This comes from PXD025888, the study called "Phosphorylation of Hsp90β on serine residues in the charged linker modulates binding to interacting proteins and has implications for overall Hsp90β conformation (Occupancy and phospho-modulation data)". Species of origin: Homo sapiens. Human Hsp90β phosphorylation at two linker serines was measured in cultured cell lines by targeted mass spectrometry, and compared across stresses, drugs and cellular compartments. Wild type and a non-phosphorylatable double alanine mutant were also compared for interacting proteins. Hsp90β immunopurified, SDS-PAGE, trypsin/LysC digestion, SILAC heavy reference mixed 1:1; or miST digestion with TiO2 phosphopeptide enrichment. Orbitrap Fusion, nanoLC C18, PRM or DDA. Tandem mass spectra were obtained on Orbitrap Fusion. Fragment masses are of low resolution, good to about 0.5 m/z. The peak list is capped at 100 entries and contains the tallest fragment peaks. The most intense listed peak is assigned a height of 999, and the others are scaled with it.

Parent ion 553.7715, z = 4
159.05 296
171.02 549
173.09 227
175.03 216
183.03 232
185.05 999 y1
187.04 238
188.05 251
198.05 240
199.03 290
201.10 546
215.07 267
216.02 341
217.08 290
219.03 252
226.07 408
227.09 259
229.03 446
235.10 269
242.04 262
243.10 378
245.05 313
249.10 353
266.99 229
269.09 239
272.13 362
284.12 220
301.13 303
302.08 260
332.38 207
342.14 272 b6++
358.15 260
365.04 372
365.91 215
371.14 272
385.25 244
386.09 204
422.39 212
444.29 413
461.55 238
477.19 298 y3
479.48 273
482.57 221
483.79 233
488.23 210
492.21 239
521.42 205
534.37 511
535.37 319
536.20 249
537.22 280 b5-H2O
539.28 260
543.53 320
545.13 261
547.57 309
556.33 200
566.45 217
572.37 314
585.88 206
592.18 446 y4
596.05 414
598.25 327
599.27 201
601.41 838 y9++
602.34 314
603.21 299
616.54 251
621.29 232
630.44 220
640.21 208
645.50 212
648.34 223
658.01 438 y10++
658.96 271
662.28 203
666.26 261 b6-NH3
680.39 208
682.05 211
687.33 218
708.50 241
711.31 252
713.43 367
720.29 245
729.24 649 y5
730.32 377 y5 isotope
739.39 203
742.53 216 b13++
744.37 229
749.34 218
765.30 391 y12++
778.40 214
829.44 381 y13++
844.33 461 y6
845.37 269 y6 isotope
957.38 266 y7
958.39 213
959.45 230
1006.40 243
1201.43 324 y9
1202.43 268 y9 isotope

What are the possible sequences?
K[Label:13C(6)15N(2)]LGFTQSQIDEIDHDYER[Label:13C(6)15N(4)], 99%

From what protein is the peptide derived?
Receptor-interacting serine/threonine-protein kinase 1 (RIPK1, Q13546), residues 604 to 621.

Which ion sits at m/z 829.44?
The peak at m/z 829.44 is the ion y13++, which here means the last 13 residues (QSQIDEIDHDYER), charge 2+.

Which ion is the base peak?
What appears at m/z 185.05 is y1, namely the last residue (R), charge 1+.